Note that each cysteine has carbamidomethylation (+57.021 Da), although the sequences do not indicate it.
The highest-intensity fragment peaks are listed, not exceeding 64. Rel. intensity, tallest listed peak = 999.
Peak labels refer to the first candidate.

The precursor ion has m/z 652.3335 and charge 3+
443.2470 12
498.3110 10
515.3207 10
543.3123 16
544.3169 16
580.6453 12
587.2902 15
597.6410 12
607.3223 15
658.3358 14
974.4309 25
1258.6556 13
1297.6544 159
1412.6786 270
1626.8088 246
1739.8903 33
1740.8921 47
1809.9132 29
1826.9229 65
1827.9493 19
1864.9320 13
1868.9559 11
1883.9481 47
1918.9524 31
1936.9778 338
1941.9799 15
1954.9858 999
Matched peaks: {"443.2470": "internal LK(hib)D", "515.3207": "a5", "543.3123": "b5", "607.3223": "y5", "658.3358": "b6", "974.4309": "y8", "1297.6544": "y11", "1412.6786": "y12", "1626.8088": "y13", "1739.8903": "y14", "1740.8921": "y14 M+1", "1809.9132": "y15-17", "1826.9229": "y15", "1883.9481": "y16", "1954.9858": "prec"}
Best match: AGSLK(hib)DPLLDDHGDFIR 0.90
Precursor error: -0.5 ppm; Share of listed intensity explained: 80%; Bond coverage: 8 of 16; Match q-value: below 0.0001; Protein's organism: Mus musculus; Neutral mass: 1953.979 Da; Residues the ladder does not order: P7-L9, D10-H12, G13-R17

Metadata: Species: Mus musculus. Sample conditions: material: kidney. The peptides come from proteins digested with trypsin. Instrument = timsTOF Pro. Fragments with a clear isotope pattern were recalculated as singly charged ions.